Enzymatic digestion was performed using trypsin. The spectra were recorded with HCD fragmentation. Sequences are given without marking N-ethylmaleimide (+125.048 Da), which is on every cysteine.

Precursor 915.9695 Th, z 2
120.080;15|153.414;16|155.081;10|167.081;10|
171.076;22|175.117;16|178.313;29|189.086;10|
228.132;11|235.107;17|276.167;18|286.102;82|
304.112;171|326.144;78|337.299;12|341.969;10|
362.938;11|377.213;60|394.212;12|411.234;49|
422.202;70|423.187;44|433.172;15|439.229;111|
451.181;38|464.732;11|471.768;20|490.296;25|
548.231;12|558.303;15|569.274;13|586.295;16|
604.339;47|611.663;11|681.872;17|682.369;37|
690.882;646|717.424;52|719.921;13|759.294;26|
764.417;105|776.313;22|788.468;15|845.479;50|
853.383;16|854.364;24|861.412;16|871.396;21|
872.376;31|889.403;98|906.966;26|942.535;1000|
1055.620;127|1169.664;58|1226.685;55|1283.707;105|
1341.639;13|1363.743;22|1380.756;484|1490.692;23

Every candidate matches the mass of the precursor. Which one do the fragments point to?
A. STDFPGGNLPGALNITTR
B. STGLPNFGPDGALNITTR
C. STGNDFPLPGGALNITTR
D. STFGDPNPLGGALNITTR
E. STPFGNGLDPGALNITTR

STDFPGGNLPGALNITTR (A).

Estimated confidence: near certain
Fragment ions: 942.535 y9; 690.882 y14++; 1380.756 y14; 304.112 b3; 1055.620 y10; 439.229 internal-PGGNL; 1283.707 y13; 764.417 y15++; 889.403 b9; 286.102 b3-H2O; 326.144 internal-PGGN; 377.213 y3; 1169.664 y11; 1226.685 y12; 717.424 y6; 845.479 y8; 604.339 y5; 423.187 a4; 451.181 b4; 682.369 y14-NH3++; 872.376 b9-NH3; 759.294 b8-NH3; 906.966 precursor-H2O++; 490.296 y4; 776.313 b8; 171.076 b2-H2O; 1363.743 y14-NH3; 871.396 b9-H2O; 471.768 y9++; 276.167 y2; 681.872 y14-H2O++; 175.117 y1; 861.412 a9; 433.172 b4-H2O; 788.468 y7; 120.080 F immonium; 1341.639 b14; 548.231 b5; 228.132 internal-NL; 189.086 b2; 155.081 internal-PG